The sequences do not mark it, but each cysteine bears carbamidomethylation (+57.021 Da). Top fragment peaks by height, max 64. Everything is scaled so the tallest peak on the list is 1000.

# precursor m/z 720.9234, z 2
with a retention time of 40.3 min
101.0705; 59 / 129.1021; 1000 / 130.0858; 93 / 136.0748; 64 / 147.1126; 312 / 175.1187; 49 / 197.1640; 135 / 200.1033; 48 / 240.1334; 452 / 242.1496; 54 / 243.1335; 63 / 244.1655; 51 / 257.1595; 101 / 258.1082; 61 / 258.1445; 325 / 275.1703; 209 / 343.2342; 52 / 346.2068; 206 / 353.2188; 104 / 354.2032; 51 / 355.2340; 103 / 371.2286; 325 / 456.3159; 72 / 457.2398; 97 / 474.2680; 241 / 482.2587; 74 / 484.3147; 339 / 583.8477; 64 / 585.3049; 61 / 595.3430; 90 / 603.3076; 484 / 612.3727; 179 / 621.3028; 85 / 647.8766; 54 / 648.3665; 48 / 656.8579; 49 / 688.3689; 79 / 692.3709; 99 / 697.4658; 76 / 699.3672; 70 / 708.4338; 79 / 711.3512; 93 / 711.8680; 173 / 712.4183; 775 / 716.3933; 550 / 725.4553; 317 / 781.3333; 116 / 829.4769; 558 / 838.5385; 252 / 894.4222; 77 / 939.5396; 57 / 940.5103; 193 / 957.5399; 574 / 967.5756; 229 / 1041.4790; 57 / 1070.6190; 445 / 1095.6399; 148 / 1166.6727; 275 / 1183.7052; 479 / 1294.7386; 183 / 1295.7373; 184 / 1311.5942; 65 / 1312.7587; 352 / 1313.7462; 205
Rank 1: KELLQLIEQAQK
Assignment confidence: 99%
PTMs: none | Chemical formula: C64H113N17O20 | Matched intensity: 88% | Bond coverage: 11 of 11
Annotated peaks: {"101.0705": "Imm-Q", "129.1021": "y1-H2O", "130.0858": "y1-NH3", "147.1126": "y1", "200.1033": "int. QA", "240.1334": "b2-H2O", "242.1496": "int. LQ", "243.1335": "int. EL", "257.1595": "y2-H2O", "258.1082": "int. EQ", "258.1445": "b2", "275.1703": "y2", "343.2342": "a3", "346.2068": "y3", "353.2188": "b3-H2O", "354.2032": "b3-NH3", "355.2340": "int. LLQ", "371.2286": "b3", "456.3159": "a4", "457.2398": "y4-NH3", "474.2680": "y4", "484.3147": "b4", "583.8477": "b10²⁺", "585.3049": "y5-H2O", "595.3430": "b5-NH3", "603.3076": "y5", "612.3727": "b5", "647.8766": "b11²⁺", "648.3665": "y11-NH3²⁺", "699.3672": "y6-NH3", "708.4338": "b6-NH3", "712.4183": "precursor-NH3²⁺", "716.3933": "y6", "725.4553": "b6", "829.4769": "y7", "838.5385": "b7", "939.5396": "y8-H2O", "940.5103": "y8-NH3", "957.5399": "y8", "967.5756": "b8", "1070.6190": "y9", "1095.6399": "b9", "1166.6727": "b10", "1183.7052": "y10", "1294.7386": "b11", "1295.7373": "y11-NH3", "1312.7587": "y11"}

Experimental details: Conditions of this sample: run type: standard. Tandem mass spectra were obtained by HCD. Material: synthetic peptides.